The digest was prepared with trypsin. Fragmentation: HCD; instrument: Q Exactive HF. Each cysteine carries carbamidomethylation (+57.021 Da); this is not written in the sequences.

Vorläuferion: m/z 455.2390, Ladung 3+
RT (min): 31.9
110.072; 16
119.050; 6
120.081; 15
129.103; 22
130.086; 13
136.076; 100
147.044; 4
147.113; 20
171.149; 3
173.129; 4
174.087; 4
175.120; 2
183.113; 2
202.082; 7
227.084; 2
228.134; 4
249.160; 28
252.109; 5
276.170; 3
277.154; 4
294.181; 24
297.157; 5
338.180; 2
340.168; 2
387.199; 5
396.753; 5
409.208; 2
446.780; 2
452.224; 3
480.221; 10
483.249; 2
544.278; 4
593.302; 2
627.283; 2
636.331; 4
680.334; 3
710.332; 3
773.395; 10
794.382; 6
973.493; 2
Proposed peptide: YINSIHNLDFK
How sure: 99%
Elemental formula: C63H94N16O18; Calculated monoisotopic mass: 1362.6932 Da; Explained intensity: 84%; Backbone bonds with an ion: 6 of 10; Neutral mass: 1362.695 Da; Residues the ladder does not order: Y1-I2, N3-I5, N7-L8
Matched peaks:
147.113  y1
294.181  y2
409.208  y3
636.331  y5
773.395  y6
387.199  y6²⁺
544.278  y9²⁺
277.154  b2
129.103  y1-H2O
130.086  y1-NH3
276.170  y2-H2O
249.160  a2
174.087  internal NS-CO
202.082  internal NS
228.134  internal IN
252.109  internal HN
338.180  internal SIH
452.224  internal NSIH
480.221  internal HNLD
110.072  imm. H
120.081  imm. F
136.076  imm. Y